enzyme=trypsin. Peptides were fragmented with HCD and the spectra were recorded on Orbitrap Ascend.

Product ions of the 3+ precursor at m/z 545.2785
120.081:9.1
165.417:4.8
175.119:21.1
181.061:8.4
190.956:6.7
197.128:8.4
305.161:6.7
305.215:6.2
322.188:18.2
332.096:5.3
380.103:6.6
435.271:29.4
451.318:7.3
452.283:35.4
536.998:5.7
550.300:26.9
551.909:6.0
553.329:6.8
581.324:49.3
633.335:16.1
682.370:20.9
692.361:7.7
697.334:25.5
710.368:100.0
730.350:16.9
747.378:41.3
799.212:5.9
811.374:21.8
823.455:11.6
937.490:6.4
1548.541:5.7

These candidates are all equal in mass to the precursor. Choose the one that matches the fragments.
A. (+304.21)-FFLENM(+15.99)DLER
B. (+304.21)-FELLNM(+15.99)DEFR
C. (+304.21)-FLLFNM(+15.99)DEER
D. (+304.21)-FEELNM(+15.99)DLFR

(+304.21)-FEELNM(+15.99)DLFR, listed as D.

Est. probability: 99%
Identified fragments:
* 120.08 = immonium F
* 175.12 = y(1)
* 305.16 = y(2)-NH3
* 305.22 = tag ion
* 322.19 = y(2)
* 435.27 = y(3)
* 452.28 = b(1)
* 550.30 = y(4)
* 553.33 = a(2)
* 581.32 = b(2)
* 633.34 = y(5)-CH4SO
* 682.37 = a(3)
* 692.36 = b(3)-H2O
* 697.33 = y(5)
* 710.37 = b(3)
* 747.38 = y(6)-CH4SO
* 811.37 = y(6)
* 823.46 = b(4)
* 937.49 = b(5)